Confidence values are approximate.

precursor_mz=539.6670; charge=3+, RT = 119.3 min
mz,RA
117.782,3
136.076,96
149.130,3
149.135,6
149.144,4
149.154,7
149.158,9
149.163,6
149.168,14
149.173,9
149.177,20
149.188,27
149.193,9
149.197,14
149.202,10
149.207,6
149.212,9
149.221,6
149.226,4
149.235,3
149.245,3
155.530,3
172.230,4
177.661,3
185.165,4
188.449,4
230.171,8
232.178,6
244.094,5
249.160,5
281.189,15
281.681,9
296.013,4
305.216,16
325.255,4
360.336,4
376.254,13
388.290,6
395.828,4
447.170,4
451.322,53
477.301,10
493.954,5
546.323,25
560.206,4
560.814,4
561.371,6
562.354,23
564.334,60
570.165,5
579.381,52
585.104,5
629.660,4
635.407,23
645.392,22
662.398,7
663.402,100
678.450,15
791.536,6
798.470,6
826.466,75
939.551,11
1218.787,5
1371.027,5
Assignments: y1 = 451.32 | y2 = 579.38 | y3 = 678.45 | y4 = 791.54 | b1 = 376.25 | b2 = 477.30 | b3 = 564.33 | b4 = 663.40 | b5 = 826.47 | b6 = 939.55 | y2-H2O = 561.37 | y2-NH3 = 562.35 | y2-NH3^2+ = 281.68 | b3-H2O = 546.32 | b4-H2O = 645.39 | a4 = 635.41 | a5 = 798.47 | Imm-Y = 136.08 | intact tag = 305.22
Interpretation: [TMTpro]-ATSVYLVQK[TMTpro]
Reliability: firm
PTMs: a TMTpro tag on the N-terminus and a TMTpro tag on K9
Calculated monoisotopic mass: 1615.9794 Da
Mass error: -0.2 ppm
Share of listed intensity explained: 67%
Bonds covered: 8 of 8
Protein: DIS3-like exonuclease 2 (Dis3l2, Q8CI75)
Position in protein: 429-437
Protein's organism: Mus musculus
Observed mass: 1615.979 Da
Residues whose order the peaks leave open: none

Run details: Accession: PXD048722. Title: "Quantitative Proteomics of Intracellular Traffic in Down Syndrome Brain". Sample source (organism): Mus musculus. Conditions of this sample: strain: Ts65Dn x B6C3F1 offspring; material: cerebral cortex synaptic fraction; extract: Triton-insoluble synaptic fraction. Digestion: trypsin. Spectrometer: Orbitrap Fusion.